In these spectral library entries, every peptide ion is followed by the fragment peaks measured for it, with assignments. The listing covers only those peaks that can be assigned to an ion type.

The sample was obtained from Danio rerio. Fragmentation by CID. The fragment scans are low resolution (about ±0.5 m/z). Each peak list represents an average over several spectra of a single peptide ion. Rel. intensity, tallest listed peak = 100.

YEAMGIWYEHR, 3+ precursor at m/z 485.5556
1. mz[265.00]=16 a2
2. mz[293.00]=16 b2
3. mz[364.20]=3 b3
4. mz[395.60]=4 y5++
5. mz[441.20]=3 y3
6. mz[452.40]=4 y6++
7. mz[479.80]=8 precursor-H2O+++
8. mz[480.80]=12 y7++
9. mz[546.20]=10 y8++
10. mz[581.80]=100 y9++
11. mz[604.20]=6 y4
12. mz[646.40]=8 y10++
13. mz[790.40]=6 y5
Assignment confidence: 0.99